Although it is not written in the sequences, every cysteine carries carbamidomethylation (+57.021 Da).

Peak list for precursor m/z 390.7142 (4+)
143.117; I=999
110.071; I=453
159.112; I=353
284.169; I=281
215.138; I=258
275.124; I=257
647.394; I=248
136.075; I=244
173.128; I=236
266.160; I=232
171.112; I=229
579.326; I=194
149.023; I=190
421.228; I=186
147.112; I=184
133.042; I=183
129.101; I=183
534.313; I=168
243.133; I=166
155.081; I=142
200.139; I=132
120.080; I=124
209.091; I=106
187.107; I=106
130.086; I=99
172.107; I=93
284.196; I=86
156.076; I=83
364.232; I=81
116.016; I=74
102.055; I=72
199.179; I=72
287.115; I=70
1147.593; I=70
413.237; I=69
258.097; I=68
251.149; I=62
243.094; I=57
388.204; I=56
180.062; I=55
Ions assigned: 147.112 -> y1 +K, 284.169 -> y2 +H, 421.228 -> y3 +H, 534.313 -> y4 +L, 647.394 -> y5 +L, 1147.593 -> y10, 171.112 -> b2 +GL, 284.196 -> b3 +L, 413.237 -> b4 +E, 129.101 -> y1-18, 130.086 -> y1-17, 266.160 -> y2-18, 143.117 -> a2, 155.081 -> int PG, 159.112 -> int SV-28, 187.107 -> int SV, 215.138 -> int LE-28, 243.133 -> int LE, 251.149 -> int LH, 275.124 -> int HH, 364.232 -> int LLH, 388.204 -> int LHH, 102.055 -> Imm-E, 110.071 -> Imm-H, 133.042 -> Imm-C(cam)
Potential peptides:
* GLLEPGCSVLLHHK, high, 99%
Elemental formula: C69H114N20O19S
Monoisotopic mass: 1558.8290 Da
Mass error: -0.8 ppm
Explained intensity: 74%
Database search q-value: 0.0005
Neutral mass: 1558.828 Da
Stretches of unproven order: G1-L2, P5-V9

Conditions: Source organism: Saccharomycopsis capsularis. Sample details: strain: CBS5638; material: cells; time: 3 days (vegetative growth); medium: YPD agar. Digested with trypsin. What were the spectra measured on? Q Exactive. Where isotope peaks gave a fragment's charge, it was converted to its singly charged m/z.